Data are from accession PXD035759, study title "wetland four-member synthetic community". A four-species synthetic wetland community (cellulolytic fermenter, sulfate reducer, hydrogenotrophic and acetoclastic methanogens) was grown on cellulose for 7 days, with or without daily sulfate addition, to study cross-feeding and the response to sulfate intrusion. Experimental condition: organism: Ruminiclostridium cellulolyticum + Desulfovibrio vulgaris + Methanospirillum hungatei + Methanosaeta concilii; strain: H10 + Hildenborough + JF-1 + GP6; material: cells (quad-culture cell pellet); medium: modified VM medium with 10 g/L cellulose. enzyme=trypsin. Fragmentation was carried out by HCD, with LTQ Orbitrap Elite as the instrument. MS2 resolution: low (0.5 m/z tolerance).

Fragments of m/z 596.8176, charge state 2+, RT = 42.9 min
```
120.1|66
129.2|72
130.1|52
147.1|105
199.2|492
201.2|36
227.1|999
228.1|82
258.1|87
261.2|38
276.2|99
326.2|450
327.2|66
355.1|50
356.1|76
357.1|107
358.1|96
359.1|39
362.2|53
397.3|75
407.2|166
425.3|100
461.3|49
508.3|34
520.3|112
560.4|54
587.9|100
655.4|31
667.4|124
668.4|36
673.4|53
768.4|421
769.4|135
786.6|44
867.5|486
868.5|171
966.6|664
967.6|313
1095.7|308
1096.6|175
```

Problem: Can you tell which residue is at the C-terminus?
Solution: K, that is, lysine.

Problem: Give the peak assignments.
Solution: 227.1 = b2; 966.6 = y8; 199.2 = a2; 867.5 = y7; 326.2 = b3; 768.4 = y6; 967.6 = y8 isotope; 1095.7 = y9; 1096.6 = y9 isotope; 868.5 = y7 isotope; 407.2 = y3 or b4-H2O; 769.4 = y6 isotope; 667.4 = y5; 520.3 = y4; 147.1 = y1; 425.3 = b4; 587.9 = prec-H2O 2+; 276.2 = y2; 258.1 = y2-H2O; 397.3 = a4; 129.2 = y1-H2O; 120.1 = imm(F); 673.4 = b6; 786.6 = b7; 668.4 = y5 isotope; 508.3 = b5-H2O; 655.4 = b6-H2O

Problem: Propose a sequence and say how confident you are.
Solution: PEVVTFLMEK
Chance of being right: 0.99